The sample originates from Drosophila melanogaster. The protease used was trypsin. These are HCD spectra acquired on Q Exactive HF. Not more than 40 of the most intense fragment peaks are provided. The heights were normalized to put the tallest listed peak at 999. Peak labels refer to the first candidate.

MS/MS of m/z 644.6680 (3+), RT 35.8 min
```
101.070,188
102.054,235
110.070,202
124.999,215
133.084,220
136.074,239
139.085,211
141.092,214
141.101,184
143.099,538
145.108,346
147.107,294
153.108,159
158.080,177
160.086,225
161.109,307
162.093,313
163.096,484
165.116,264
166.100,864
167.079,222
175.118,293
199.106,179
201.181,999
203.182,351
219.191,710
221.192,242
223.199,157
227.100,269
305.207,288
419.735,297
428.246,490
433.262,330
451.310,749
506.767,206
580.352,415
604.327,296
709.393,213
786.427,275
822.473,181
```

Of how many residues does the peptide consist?
Residues: 11.

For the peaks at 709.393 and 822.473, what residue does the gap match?
A difference of 113.080 is observed; it matches leucine or isoleucine (L/I), residue mass 113.084.

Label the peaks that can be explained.
451.310 y1, 580.352 y2, 709.393 y3, 822.473 y4, 433.262 b1, 604.327 b3, 786.427 b5-H3PO4, 101.070 imm Q, 102.054 imm E, 305.207 tag ion

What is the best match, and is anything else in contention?
1. [iTRAQ8plex]-QGNLS[Phospho]PELEEK[iTRAQ8plex]	99%

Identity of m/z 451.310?
m/z 451.310, ion y1, the last residue (K), charge 1+.

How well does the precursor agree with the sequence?
A theoretical m/z of 644.6694 puts the error at -2.1 ppm.